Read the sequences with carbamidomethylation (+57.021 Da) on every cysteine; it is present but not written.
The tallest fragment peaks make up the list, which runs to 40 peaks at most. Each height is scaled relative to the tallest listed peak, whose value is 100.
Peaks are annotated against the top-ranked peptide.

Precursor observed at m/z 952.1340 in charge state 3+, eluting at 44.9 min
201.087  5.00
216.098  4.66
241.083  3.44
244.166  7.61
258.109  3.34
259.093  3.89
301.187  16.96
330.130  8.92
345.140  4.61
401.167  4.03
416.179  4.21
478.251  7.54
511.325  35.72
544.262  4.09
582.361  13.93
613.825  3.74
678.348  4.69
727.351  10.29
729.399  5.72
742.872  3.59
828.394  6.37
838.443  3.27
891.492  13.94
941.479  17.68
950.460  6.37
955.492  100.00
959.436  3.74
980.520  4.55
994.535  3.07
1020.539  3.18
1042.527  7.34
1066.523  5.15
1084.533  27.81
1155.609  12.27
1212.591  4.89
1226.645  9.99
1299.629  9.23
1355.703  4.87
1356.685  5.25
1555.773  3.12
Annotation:
244.166  y2
301.187  y3
511.325  y5
582.361  y6
729.399  y7
955.492  y9
478.251  y9^2+
1084.533  y10
1212.591  y11
1299.629  y12
727.351  b6
828.394  b7
941.479  b8
1042.527  b9
1155.609  b10
1226.645  b11
613.825  b11^2+
1355.703  b12
678.348  b12^2+
742.872  b13^2+
1555.773  b14
950.460  b17^2+
891.492  y9-CH4SO
1020.539  y10-CH4SO
1066.523  y10-H2O
216.098  a2
201.087  internal AE
241.083  internal EE-H2O
258.109  internal QE
259.093  internal EE
330.130  internal AEE
345.140  internal SQE
401.167  internal AEEA
416.179  internal EASQ
Candidates, best first:
* DQNRNVTLTLAEEASQEPEM[+15.9949]APLGPK, confident, 99%
Modified residues: oxidation on M20
Theoretical neutral mass: 2853.3815 Da
Mass error: -0.4 ppm
Bonds covered: 17 of 25
Protein: Amyloid beta precursor protein binding family B member 1 (APBB1, O00213)
Residues: 86-111
Species: Homo sapiens
Residues whose order the peaks leave open: D1-V6, P18-E19, P22-L23, P25-K26

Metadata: The sample under study is from Homo sapiens. Enzymatic digestion was performed using trypsin. Fragmentation technique: HCD.